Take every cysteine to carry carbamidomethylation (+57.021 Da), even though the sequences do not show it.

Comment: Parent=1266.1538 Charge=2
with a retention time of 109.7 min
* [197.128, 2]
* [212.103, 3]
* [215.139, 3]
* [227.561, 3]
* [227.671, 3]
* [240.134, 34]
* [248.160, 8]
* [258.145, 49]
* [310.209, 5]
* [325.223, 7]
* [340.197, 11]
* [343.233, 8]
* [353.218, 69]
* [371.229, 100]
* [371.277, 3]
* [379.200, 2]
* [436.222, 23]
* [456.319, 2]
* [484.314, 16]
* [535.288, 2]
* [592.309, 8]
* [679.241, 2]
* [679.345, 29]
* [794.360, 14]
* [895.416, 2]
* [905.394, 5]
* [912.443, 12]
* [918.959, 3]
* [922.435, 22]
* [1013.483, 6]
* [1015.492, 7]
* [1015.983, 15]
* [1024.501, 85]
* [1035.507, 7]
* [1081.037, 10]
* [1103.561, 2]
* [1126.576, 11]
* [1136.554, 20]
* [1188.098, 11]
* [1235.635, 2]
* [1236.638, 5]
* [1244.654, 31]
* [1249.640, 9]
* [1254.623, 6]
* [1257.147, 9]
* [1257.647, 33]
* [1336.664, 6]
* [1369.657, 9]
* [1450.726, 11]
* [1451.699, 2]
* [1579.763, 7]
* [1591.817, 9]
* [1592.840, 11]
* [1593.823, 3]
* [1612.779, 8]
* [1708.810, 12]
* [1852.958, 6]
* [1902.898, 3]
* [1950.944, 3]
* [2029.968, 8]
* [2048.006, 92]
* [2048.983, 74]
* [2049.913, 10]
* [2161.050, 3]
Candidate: [Carbamyl]-ITLIPNKEENSLTIQDSGVGMTK (prob. 0.90)
Formula: C107H183N29O39S; Explained intensity: 78%; Backbone bonds with an ion: 21 of 22; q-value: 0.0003; Measured neutral mass: 2530.293 Da; Order taken from the database: T22-K23
Assigned peaks: 248.16 (y2), 379.20 (y3), 436.22 (y4), 535.29 (y5), 592.31 (y6), 679.35 (y7), 794.36 (y8), 922.44 (y9), 1035.51 (y10), 1136.55 (y11), 1249.64 (y12), 1336.66 (y13), 1450.73 (y14), 1579.76 (y15), 1708.81 (y16), 918.96 (y17²⁺), 1950.94 (y18), 2048.01 (y19), 1024.50 (y19²⁺), 2161.05 (y20), 1081.04 (y20²⁺), 1188.10 (y22²⁺), 258.15 (b2), 371.23 (b3), 484.31 (b4), 1852.96 (b16), 905.39 (y9-NH3), 2029.97 (y19-H2O), 1015.49 (y19-H2O²⁺), 1015.98 (y19-NH3²⁺), 240.13 (b2-H2O), 353.22 (b3-H2O), 1592.84 (b14-NH3), 343.23 (a3), 456.32 (a4), 1257.15 (parent-H2O²⁺), 1257.65 (parent-NH3²⁺), 197.13 (int TL-H2O), 212.10 (int PN), 215.14 (int TL), 340.20 (int PNK)

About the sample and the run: organism=Nematostella vectensis. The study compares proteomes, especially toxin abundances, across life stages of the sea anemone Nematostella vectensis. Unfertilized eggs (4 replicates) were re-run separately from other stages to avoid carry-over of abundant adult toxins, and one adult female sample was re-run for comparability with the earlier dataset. Cleavage enzyme: trypsin. These are HCD spectra acquired on Q Exactive.